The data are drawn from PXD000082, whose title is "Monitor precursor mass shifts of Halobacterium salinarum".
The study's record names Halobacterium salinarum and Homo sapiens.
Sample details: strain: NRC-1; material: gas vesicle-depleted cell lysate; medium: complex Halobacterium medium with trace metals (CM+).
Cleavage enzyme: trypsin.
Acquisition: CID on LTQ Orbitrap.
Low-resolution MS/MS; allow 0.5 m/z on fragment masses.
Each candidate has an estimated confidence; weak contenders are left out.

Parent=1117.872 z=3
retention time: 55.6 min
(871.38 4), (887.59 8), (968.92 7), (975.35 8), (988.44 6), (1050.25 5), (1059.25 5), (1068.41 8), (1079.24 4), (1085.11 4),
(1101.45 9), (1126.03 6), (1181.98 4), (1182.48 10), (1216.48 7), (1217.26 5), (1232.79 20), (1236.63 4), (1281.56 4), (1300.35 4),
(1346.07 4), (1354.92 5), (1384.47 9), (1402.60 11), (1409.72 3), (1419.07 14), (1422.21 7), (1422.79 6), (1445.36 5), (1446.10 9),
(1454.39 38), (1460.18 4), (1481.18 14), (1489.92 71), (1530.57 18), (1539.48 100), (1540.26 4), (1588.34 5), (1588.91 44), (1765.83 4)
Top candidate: HDLLTDQQVADWLDDLADADLTDEQAAVVR (confidence 99%)
Theoretical neutral mass: 3350.5903 Da; Share of listed intensity explained: 85%; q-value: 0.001; Precursor neutral mass: 3350.594 Da; Order not fixed by the main ion series: H1-D11, L13-D15, L16-A17, D18-A19, D23-Q25
Assignments: y8 at 887.59; b17^2 at 975.35; y9 at 988.44; b19^2 at 1068.41; y10 at 1101.45; b20^2 at 1126.03; b21^2 at 1182.48; y11 at 1216.48; b22^2 at 1232.79; b11 at 1236.63; b23-18^2 at 1281.56; b24-18^2 at 1346.07; y13-18 at 1384.47; y13 at 1402.60; b25^2 at 1419.07; b12 at 1422.79; b26-17^2 or b26-18^2 at 1446.10; b26^2 at 1454.39; b27-18^2 at 1481.18; b27^2 at 1489.92; b28-18^2 at 1530.57; b28^2 at 1539.48; b29^2 at 1588.91; b15 at 1765.83